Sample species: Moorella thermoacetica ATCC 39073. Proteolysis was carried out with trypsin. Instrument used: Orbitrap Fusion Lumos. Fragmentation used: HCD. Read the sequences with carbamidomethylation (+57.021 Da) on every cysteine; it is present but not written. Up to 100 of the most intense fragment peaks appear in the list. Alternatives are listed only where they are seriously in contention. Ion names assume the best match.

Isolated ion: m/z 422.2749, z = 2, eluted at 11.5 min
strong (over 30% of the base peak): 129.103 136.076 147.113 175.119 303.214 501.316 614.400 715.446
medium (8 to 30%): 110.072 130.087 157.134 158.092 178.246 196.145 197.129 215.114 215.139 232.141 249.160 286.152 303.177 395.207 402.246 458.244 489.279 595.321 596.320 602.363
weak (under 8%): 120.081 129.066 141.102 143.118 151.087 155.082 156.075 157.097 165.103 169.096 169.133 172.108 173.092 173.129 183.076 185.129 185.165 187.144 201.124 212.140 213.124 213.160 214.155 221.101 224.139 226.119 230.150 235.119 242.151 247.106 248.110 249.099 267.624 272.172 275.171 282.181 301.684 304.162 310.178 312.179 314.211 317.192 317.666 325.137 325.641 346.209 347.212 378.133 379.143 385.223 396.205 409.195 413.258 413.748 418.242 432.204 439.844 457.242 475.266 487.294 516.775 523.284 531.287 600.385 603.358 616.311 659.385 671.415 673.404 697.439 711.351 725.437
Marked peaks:
175.119: y1
232.141: y2
303.177: y3
402.246: y4
501.316: y5
614.400: y6
715.446: y7
230.150: b2
158.092: y1-NH3
215.114: y2-NH3
286.152: y3-NH3
385.223: y4-NH3
697.439: y7-H2O
212.140: b2-H2O
213.124: b2-NH3
Assignment: KTLVVAGR (0.99)
PTMs: none; Chemical formula: C37H70N12O10; Error: +1.7 ppm; Intensity explained: 30%; Backbone bonds with an ion: 7 of 7; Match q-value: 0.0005; Observed mass: 842.535 Da